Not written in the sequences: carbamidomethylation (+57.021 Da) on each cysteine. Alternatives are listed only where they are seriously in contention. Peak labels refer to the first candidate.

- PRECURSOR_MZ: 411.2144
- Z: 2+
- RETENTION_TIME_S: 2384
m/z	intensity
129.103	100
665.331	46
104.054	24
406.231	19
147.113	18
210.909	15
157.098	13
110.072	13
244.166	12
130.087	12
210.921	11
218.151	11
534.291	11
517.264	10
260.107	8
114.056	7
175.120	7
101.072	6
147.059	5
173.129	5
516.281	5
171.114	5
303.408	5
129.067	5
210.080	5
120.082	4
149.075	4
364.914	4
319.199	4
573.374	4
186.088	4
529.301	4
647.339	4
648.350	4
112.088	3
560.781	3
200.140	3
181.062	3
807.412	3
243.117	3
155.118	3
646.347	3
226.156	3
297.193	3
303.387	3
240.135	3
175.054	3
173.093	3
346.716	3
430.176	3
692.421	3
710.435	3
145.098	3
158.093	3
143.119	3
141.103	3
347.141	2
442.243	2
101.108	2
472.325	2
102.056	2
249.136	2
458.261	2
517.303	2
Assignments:
129.103,a2
665.331,y6
104.054,imm(M)
406.231,y4
147.113,y1
157.098,b2
130.087,y1-NH3
218.151,y2
534.291,y5
517.264,y5-NH3
260.107,internal MQ
101.072,imm(Q)
516.281,y5-H2O
319.199,y3
200.140,y2-H2O
173.093,internal TA
145.098,internal TA-CO
347.141,internal MQS
101.108,imm(K)
Plausible peptides:
1. GVMQSTAK	0.99
Calculated monoisotopic mass: 820.4113 Da | Explained intensity: 61% | Cleavages seen: 6 of 7 | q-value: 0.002 | Protein match: AFG3 like matrix AAA peptidase subunit 2, isoform A (Afg3l2, Q8T4G5) | Protein's organism: Drosophila melanogaster | Observed mass: 820.414 Da | Residues the ladder does not order: G1-V2

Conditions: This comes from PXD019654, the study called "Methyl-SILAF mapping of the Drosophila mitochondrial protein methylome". Species of origin: Drosophila melanogaster. Digestion protease: trypsin. Fragmentation by HCD.